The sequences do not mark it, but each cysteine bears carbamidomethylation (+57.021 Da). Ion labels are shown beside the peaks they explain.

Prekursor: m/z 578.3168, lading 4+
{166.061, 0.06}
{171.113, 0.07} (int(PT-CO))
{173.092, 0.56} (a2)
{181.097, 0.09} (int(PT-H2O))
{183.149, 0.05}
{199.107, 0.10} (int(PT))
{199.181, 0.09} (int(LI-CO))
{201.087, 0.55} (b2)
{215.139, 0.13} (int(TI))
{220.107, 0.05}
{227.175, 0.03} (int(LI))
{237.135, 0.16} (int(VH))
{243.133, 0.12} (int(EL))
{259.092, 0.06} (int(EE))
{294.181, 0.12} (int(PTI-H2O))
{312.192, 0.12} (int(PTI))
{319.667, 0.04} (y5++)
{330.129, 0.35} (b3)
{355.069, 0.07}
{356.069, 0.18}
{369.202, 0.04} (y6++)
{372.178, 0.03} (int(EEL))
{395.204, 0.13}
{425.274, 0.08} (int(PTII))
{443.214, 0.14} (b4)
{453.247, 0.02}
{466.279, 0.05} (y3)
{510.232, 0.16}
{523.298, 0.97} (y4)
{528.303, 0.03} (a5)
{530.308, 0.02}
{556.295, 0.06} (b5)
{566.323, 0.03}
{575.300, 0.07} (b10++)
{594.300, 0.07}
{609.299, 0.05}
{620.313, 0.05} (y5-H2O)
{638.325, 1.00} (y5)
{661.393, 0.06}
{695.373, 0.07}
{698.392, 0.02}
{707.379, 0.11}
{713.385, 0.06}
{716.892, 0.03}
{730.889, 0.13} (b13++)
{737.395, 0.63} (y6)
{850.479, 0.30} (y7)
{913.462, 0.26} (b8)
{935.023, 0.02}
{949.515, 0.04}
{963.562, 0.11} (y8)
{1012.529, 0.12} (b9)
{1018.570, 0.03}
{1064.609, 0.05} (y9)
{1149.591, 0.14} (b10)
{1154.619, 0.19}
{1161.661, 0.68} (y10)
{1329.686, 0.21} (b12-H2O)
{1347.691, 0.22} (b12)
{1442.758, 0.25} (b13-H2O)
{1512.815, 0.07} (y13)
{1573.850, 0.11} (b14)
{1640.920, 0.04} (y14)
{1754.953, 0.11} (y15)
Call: AEELINKDVHPTIIVDGYRK
Reliability: 0.99
Next best: n/a
Modified residues: none
Chemical formula: C103H168N28O32
Mass error: +0.1 ppm
Explained intensity: 85%
From protein: Archaeal thermosome (thsA, A0A060HVX6)
Species: Nitrososphaera viennensis
Observed mass: 2309.238 Da

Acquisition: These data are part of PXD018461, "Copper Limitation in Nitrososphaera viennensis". Organism of origin: Nitrososphaera viennensis EN76. The sample: strain: EN76; material: cells; treatment: copper limitation (TETA chelator); time: 13 days; extract: TRIzol protein extract. For digestion, trypsin was used. The peptides were measured on Q Exactive Plus. Fragment peaks have been charge-reduced to 1+ wherever their charge could be determined.